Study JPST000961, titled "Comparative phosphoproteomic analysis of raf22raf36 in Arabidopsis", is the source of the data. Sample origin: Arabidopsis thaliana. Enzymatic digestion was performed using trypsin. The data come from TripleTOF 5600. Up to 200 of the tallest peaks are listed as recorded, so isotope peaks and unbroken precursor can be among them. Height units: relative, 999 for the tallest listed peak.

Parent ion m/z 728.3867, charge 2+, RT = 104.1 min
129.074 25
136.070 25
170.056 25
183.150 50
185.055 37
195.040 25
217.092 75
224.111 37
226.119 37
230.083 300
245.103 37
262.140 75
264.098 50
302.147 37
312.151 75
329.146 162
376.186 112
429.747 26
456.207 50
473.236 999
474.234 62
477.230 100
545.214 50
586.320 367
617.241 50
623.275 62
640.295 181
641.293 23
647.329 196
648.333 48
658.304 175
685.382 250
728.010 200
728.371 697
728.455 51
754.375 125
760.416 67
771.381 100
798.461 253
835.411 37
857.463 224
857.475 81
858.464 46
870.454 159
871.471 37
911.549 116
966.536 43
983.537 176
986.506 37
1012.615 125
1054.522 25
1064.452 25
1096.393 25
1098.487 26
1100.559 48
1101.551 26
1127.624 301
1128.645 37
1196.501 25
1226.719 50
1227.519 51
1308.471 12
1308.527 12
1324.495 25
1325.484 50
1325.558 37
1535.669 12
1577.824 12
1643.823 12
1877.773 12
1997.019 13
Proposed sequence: DNVDTLIVIPNDK (0.99)
Elemental formula: C63H106N16O23
Theoretical neutral mass: 1454.7617 Da
Precursor error: -1.9 ppm
Bonds covered: 10 of 12
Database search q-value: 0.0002
Marked peaks: y4 = 473.236; y5 = 586.320; y10 = 1127.624; y7 = 798.461; y6 = 685.382; b6-H2O = 640.295; b9 = 983.537; b6 = 658.304; b3 = 329.146; b8 = 870.454; b7-NH3 = 754.375; y9 = 1012.615; y8 = 911.549; y3 = 376.186; b7 = 771.381; y2 = 262.140; y4-NH3 = 456.207; b5 = 545.214; y11 = 1226.719; b6-H2O isotope = 641.293